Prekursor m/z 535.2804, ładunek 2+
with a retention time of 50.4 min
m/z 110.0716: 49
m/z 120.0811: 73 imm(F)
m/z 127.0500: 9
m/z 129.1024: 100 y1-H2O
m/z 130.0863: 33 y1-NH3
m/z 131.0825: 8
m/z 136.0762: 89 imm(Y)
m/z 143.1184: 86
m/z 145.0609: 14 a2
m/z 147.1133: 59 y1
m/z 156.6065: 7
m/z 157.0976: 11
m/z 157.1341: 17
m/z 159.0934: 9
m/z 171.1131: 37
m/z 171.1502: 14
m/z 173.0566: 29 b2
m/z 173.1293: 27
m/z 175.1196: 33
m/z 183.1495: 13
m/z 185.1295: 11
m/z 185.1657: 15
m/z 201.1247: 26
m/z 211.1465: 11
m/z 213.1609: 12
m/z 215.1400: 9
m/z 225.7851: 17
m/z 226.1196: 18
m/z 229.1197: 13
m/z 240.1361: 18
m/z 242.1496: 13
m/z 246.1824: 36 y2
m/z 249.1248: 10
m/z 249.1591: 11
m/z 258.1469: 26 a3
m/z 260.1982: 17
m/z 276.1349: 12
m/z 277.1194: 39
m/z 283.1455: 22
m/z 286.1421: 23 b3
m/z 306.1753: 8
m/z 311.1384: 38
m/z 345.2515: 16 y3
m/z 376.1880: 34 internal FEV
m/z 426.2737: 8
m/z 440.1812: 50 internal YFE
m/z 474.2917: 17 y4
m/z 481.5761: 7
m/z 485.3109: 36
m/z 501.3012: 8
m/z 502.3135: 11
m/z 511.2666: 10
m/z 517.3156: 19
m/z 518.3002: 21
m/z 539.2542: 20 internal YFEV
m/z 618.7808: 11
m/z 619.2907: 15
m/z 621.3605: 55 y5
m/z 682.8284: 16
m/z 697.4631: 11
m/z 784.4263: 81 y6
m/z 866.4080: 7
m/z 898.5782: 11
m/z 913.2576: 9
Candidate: DGLYFEVVK
P(correct): 0.60
Could also be: DGLYFDVIK (0.40)
Another sequence also explains some of the peaks.
Measured neutral mass: 1068.546 Da

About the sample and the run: The peptides come from proteins digested with trypsin. Fragmented using HCD.